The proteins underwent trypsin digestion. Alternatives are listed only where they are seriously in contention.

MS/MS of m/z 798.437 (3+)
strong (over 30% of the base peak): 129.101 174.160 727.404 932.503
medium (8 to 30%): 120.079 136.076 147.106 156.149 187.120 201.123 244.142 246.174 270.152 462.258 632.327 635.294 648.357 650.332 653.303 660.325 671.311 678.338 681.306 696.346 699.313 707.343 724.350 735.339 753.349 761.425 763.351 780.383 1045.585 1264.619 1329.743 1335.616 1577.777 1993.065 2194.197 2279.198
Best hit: ISSIAVIDHQGNLLGNISVTDVK
P(correct): 90%
Modified residues: none
Molecular formula: C104H177N29O35
Calculated mass: 2392.2962 Da
Explained intensity: 29%
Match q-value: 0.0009
Observed mass: 2392.289 Da
Interpreted peaks:
- y1-18, 129.101
- b2, 201.123
- y4, 462.258
- y6, 648.357
- y9, 932.503
- y10, 1045.585
- y13, 1329.743
- y19, 1993.065